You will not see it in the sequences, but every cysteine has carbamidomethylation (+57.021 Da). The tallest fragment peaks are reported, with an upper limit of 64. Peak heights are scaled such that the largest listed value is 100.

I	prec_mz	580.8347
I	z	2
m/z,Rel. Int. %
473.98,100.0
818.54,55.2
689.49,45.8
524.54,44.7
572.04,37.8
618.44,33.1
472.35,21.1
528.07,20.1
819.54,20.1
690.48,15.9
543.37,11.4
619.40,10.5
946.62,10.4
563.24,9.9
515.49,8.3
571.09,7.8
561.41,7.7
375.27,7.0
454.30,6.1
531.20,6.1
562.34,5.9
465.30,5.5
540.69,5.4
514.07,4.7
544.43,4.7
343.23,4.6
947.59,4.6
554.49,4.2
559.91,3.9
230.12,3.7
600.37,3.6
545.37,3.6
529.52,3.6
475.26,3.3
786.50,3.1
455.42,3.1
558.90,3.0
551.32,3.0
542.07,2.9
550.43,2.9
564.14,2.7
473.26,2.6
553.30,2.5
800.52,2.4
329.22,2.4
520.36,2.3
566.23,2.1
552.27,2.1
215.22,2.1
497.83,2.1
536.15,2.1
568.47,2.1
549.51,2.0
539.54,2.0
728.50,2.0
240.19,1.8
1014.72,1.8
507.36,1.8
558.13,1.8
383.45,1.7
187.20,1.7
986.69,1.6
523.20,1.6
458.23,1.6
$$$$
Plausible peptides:
1. ITKEAGSVSLR (confidence 0.99)
Theoretical neutral mass: 1159.6561 Da
Explained intensity: 75%
Bond coverage: 8 of 10
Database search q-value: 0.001
From protein: Spectrin alpha chain, non-erythrocytic 1 (Sptan1, P16546)
Protein's organism: Mus musculus
Residues whose order the peaks leave open: S7-V8, S9-L10
Fragment assignments:
* 187.20 = a2
* 215.22 = b2
* 343.23 = b3
* 375.27 = y3
* 454.30 = b4-H2O
* 472.35 = b4
* 473.26 = b4 isotope
* 473.98 = y9(2+)
* 515.49 = y10-H2O(2+)
* 524.54 = y10(2+)
* 543.37 = b5
* 561.41 = y5
* 572.04 = precursor-H2O(2+)
* 618.44 = y6
* 619.40 = y6 isotope
* 689.49 = y7
* 690.48 = y7 isotope
* 786.50 = b8
* 800.52 = y8-H2O
* 818.54 = y8
* 819.54 = y8 isotope
* 946.62 = y9
* 947.59 = y9 isotope
* 986.69 = b10

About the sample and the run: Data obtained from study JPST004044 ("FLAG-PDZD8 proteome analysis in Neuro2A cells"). Sampled organism(s): Mus musculus. The study identifies proteins that associate with PDZD8 in mouse neuroblastoma Neuro2A cells. FLAG-PDZD8 complexes were immunopurified from cells stably expressing FLAG-PDZD8 or a control vector, and peptides found in the control were subtracted to define PDZD8 interactors. FLAG immunopurification from whole cell extracts, SDS-PAGE with silver staining, shotgun LC-MS/MS on an LTQ Orbitrap. Sample conditions: strain: Neuro2A; material: cells; extract: FLAG immunoprecipitate. Proteins were proteolysed with trypsin. Recorded on LTQ Orbitrap. The fragment scans are low resolution (about ±0.5 m/z).